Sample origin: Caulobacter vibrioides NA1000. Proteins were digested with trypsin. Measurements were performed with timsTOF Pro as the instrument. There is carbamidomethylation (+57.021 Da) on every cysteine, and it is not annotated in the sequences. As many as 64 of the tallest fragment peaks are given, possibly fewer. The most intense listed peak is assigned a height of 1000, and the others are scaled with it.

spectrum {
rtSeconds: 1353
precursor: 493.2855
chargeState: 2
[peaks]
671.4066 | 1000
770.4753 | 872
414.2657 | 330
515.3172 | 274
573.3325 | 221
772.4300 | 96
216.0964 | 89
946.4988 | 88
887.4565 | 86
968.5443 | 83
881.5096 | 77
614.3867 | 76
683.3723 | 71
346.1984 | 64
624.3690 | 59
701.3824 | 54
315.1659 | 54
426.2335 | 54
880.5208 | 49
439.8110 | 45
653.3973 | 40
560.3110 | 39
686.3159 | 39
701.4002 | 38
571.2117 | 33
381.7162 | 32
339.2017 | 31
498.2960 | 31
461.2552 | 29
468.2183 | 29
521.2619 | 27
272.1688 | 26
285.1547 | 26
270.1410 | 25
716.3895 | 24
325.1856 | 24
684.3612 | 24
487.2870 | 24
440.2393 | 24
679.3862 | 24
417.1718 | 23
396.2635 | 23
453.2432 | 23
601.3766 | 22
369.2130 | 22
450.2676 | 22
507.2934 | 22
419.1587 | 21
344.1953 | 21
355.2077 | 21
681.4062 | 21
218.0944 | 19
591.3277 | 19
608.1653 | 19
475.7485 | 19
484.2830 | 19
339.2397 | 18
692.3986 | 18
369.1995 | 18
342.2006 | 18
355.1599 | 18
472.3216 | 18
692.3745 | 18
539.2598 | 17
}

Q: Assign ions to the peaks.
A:
671.4066	y7
770.4753	y8
414.2657	y4
515.3172	y5
216.0964	b2
881.5096	y9-NH3
614.3867	y6
315.1659	b3
880.5208	y9-H2O
653.3973	y7-H2O
498.2960	y5-NH3
285.1547	int. QVG
453.2432	b5-H2O
369.2130	int. TPGL
484.2830	parent-H2O²⁺
355.1599	b4-NH3

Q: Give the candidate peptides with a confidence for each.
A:
#1 SQVGVTPGLK, probability 0.99